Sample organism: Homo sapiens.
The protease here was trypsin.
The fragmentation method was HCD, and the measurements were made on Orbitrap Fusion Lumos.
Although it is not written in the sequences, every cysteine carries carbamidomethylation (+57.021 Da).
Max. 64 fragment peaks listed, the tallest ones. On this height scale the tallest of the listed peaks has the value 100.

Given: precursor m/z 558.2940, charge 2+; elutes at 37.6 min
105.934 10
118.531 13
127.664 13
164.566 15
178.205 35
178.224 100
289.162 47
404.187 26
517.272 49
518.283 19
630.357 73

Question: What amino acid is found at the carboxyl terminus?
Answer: R, that is, arginine.

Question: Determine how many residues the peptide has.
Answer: Its length is 9 residues.

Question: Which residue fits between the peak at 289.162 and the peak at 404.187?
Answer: Gap of 115.025 observed, consistent with residue mass 115.027 for aspartate (D).

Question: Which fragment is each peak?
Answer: {"289.16": "y2", "404.19": "y3", "517.27": "y4", "630.36": "y5"}

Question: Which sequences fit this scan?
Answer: GDAK(gg)ILDNR (99%)

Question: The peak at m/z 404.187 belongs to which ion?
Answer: Identity of m/z 404.187: y3 - the last 3 residues (DNR), charge 1+.

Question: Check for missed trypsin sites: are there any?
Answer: No.

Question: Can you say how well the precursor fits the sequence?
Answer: The computed m/z is 558.2938; the error is therefore +0.3 ppm.